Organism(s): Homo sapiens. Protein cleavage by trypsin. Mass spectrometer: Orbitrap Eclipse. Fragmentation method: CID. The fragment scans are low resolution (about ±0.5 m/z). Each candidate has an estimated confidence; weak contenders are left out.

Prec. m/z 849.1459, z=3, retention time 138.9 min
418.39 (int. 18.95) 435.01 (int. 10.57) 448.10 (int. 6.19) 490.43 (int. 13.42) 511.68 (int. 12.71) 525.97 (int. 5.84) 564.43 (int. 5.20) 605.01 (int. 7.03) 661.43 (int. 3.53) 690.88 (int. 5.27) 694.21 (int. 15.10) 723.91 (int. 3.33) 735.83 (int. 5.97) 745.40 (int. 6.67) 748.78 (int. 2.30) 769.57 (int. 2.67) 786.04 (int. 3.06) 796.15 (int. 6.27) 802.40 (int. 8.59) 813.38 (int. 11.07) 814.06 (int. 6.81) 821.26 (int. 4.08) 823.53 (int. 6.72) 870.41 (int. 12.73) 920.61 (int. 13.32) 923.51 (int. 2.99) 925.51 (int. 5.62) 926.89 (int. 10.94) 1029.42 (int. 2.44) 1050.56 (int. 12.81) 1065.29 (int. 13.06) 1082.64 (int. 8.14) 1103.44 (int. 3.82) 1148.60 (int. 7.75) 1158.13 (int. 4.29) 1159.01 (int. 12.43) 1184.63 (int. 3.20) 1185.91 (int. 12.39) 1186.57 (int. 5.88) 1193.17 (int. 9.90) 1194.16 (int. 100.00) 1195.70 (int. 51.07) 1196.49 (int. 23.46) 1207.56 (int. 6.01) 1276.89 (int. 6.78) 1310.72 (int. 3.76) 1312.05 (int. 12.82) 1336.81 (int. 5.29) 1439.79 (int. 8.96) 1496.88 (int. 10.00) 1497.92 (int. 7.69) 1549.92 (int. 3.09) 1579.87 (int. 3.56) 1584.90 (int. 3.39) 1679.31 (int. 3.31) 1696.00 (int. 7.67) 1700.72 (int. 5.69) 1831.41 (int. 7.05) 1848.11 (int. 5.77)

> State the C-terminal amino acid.
R, that is, arginine.

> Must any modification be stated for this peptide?
Yes. To report: a TMTpro tag on the N-terminus and a TMTpro tag on K2.

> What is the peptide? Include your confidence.
(+304.21)-IK(+304.21)EAGQNFEIIFVSADR
Estimated confidence: 0.99

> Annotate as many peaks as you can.
b1 418.39, y6 694.21, b3++ 490.43, y8 920.61, b4 1050.56, b10++ 870.41, b16++ 1185.91, b9++ 813.38, b11++ 926.89, b8 1496.88, b8 13C 1497.92, y15 1696.00, y4 448.10, y11 1310.72